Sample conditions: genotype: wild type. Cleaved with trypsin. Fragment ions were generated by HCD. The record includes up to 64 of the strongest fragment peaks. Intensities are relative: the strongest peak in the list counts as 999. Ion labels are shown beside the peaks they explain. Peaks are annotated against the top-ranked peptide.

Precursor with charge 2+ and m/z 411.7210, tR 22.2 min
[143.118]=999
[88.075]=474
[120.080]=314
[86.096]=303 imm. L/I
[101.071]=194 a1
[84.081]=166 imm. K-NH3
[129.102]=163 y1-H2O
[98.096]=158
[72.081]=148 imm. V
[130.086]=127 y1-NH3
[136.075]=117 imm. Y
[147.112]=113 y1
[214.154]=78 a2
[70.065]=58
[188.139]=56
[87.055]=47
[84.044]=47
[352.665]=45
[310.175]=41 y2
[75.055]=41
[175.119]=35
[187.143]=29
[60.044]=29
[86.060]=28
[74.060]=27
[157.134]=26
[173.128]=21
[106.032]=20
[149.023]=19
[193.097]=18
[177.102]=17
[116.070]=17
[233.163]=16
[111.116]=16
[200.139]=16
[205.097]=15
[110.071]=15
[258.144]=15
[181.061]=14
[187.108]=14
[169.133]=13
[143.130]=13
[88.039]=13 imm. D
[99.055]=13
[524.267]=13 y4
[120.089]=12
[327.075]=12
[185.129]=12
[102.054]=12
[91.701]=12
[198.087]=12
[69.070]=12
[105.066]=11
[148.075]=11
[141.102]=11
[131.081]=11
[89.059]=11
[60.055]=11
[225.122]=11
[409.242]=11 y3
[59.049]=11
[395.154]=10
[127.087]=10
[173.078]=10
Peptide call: (cam)-AIGDVYK
Confidence: more likely than not